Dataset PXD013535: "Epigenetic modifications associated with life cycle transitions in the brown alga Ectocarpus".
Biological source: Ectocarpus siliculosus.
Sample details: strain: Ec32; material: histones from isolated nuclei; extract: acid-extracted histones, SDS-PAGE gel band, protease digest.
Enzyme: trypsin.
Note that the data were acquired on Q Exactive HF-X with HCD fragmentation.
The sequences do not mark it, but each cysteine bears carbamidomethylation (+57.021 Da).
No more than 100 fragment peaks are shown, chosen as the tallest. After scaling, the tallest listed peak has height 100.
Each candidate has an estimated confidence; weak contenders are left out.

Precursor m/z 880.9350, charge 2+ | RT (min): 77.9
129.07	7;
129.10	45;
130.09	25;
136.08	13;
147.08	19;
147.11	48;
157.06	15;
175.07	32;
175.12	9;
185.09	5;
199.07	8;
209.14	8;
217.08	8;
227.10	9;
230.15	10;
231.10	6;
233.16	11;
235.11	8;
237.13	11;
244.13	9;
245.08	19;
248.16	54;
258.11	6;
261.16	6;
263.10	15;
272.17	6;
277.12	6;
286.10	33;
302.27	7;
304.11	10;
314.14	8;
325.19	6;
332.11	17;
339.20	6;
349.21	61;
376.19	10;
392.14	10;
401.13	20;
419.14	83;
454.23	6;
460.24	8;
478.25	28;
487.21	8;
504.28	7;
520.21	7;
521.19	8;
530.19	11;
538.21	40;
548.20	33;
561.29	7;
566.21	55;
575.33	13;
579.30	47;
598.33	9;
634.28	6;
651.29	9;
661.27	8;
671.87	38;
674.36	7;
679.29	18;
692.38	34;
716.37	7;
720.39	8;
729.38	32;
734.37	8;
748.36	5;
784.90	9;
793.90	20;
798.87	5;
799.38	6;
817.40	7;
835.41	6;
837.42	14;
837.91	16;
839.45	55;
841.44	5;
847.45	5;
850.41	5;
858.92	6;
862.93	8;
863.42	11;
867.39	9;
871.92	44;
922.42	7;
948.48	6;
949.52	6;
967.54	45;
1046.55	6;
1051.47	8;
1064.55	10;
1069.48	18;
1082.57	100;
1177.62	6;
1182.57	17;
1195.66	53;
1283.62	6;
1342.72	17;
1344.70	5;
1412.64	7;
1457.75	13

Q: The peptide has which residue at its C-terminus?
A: The residue is lysine (K).

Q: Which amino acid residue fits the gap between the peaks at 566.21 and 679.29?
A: The difference is 113.08, which corresponds to leucine or isoleucine (L/I), residue mass 113.08.

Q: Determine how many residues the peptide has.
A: It contains 15 residues.

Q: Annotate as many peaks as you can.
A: 129.10 y1-H2O, 130.09 y1-NH3, 147.08 a2, 147.11 y1, 157.06 b2-H2O, 175.07 b2, 199.07 int. SE-H2O, 217.08 int. SE, 230.15 y2-H2O, 231.10 int. TE, 233.16 int. FI-CO, 235.11 int. DF-CO, 244.13 int. DK, 245.08 int. ED, 248.16 y2, 261.16 int. FI, 263.10 int. DF, 286.10 b3-H2O, 304.11 b3, 332.11 int. SED, 349.21 y3, 376.19 int. DFI, 392.14 int. EDF, 401.13 b4-H2O, 419.14 b4, 460.24 y4-H2O, 478.25 y4, 504.28 int. FIDK, 538.21 a5, 548.20 b5-H2O, 561.29 y5-H2O, 566.21 b5, 579.30 y5, 598.33 y10^2, 651.29 a6, 671.87 y11^2, 679.29 b6, 692.38 y6, 729.38 y12^2, 784.90 y13-H2O^2, 793.90 y13^2, 798.87 b14-H2O^2, 837.42 y14^2, 837.91 y14^2+i, 839.45 y7, 871.92 precursor-H2O^2, 922.42 b8, 967.54 y8, 1051.47 b9-H2O, 1064.55 y9-H2O, 1069.48 b9, 1082.57 y9, 1182.57 b10, 1195.66 y10, 1283.62 b11, 1342.72 y11, 1457.75 y12

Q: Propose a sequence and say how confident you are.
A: SSEDFIDKFLTETTK
Reliability: secure